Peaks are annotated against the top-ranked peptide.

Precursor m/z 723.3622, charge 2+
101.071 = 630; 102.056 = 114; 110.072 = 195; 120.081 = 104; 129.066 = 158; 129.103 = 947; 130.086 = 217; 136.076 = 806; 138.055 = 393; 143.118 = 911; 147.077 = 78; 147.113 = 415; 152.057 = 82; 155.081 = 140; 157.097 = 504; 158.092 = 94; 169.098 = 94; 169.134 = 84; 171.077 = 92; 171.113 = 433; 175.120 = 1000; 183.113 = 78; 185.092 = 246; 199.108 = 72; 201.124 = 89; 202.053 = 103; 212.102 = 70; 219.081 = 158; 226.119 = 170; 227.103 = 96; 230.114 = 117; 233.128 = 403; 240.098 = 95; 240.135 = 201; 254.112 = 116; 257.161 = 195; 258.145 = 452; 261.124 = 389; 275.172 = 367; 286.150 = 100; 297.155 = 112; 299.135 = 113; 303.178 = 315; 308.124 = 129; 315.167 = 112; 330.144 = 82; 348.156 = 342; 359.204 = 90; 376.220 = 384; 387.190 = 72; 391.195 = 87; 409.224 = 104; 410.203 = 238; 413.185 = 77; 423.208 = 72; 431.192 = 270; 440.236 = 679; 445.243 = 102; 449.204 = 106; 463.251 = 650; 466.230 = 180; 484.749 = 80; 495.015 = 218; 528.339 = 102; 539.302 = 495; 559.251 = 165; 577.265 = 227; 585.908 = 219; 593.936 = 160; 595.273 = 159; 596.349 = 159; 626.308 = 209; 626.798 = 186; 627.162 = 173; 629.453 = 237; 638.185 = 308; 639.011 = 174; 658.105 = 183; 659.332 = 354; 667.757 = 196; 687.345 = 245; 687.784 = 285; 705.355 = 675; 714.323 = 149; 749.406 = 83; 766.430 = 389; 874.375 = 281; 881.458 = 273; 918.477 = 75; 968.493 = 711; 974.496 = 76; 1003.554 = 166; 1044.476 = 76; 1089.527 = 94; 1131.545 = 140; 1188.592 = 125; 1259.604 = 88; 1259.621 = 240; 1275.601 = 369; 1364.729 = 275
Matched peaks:
* 175.120 = y1
* 303.178 = y2
* 440.236 = y3
* 539.302 = y4
* 766.430 = y6
* 881.458 = y7
* 968.493 = y8
* 484.749 = y8^2
* 1131.545 = y9
* 1188.592 = y10
* 1275.601 = y11
* 171.113 = b2
* 258.145 = b3
* 315.167 = b4
* 158.092 = y1-NH3
* 286.150 = y2-NH3
* 423.208 = y3-NH3
* 749.406 = y6-NH3
* 240.135 = b3-H2O
* 297.155 = b4-H2O
* 143.118 = a2
* 308.124 = int(SGY)
* 101.071 = Imm-Q
* 110.072 = Imm-H
* 136.076 = Imm-Y
Rank 1: AVSGYSDQVVHQR - confident
Elemental formula: C61H96N20O21
Monoisotopic mass: 1444.7059 Da
Precursor mass error: +2.7 ppm
Explained intensity: 37%
Bond coverage: 10 of 12
Protein's organism: Homo sapiens
Order not fixed by the main ion series: A1-V2, Q8-V9

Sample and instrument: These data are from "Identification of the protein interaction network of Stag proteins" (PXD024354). The analysed material came from Homo sapiens. Protein digestion was performed with trypsin. Spectra were acquired on Q Exactive. The software merged each recognised isotope cluster into one peak at charge 1.